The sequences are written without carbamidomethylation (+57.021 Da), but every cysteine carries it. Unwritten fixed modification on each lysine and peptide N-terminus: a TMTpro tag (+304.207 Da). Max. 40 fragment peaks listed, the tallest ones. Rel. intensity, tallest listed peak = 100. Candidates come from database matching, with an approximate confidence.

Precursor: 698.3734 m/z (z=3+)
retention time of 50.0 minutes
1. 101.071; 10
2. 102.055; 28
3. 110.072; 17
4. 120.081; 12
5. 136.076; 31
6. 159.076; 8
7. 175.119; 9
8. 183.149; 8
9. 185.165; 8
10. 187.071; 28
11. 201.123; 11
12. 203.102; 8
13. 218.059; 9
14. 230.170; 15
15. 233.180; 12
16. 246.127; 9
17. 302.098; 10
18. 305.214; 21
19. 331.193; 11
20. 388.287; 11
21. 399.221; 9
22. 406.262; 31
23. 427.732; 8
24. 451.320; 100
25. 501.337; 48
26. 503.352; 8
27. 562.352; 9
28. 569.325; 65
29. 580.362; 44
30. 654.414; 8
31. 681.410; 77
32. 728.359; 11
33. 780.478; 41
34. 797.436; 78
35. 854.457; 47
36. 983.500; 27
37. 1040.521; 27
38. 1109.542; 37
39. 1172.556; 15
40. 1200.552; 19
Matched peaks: imm(E) at 102.055; imm(Y) at 136.076; GE-CO internal at 159.076; GE internal at 187.071; VT internal at 201.123; GC internal at 218.059; DGE internal at 302.098; tag ion at 305.214; b1 at 406.262; y1 at 451.320; y2-H2O at 562.352; b2 at 569.325; y2 at 580.362; a3 at 654.414; y3 at 681.410; y4 at 780.478; b4 at 797.436; b5 at 854.457; b6 at 983.500; b7 at 1040.521; a8 at 1172.556; b8 at 1200.552
Call: TYLDGEGCIVTEK (99%)
Mods: only the fixed ones; Calculated monoisotopic mass: 2092.1008 Da; Explained intensity: 74%; Bonds covered: 11 of 12; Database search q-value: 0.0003; Source protein: DNA polymerase delta subunit 3 (POLD3, Q15054); Residues: 391-403; Neutral mass: 2092.098 Da

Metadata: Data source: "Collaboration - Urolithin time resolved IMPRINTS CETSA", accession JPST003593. Sample from Homo sapiens. Time-resolved IMPRINTS-CETSA was used to profile changes in protein thermal stability and abundance in HEK293 cells treated with urolithin. Cells from three biological replicates treated with DMSO or urolithin for 30 min, 2 h, 6 h and 12 h were heated and multiplexed with TMT16 labels, and each multiplex was fractionated before LC-MS. Peptides were produced with trypsin as the protease. The instrument was Q Exactive, and the fragmentation method was HCD.